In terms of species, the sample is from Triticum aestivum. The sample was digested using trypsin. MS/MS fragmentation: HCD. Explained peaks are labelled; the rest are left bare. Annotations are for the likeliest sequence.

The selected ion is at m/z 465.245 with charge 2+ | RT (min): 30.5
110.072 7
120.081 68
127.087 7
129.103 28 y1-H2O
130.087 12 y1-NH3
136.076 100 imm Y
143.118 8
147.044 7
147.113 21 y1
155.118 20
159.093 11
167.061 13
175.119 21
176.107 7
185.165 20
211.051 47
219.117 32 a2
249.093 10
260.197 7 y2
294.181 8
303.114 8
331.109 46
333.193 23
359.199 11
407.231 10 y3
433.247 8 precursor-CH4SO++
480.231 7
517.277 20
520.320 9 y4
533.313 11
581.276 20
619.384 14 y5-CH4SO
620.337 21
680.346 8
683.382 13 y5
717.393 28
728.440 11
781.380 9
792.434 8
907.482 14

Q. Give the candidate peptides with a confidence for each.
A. M[Oxidation]VYLM[Oxidation]IK (99%)

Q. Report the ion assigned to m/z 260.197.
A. That's y2 at m/z 260.197, in other words the last 2 residues (IK), charge 1+.

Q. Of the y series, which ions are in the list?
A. y1, y2, y3, y4 and y5.

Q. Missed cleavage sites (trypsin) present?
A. None were missed.

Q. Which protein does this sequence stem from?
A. Coatomer subunit gamma (LOC123121694, A0A1D5SRA5), residues 90 to 96 (not unique: other genes encoding it, 1).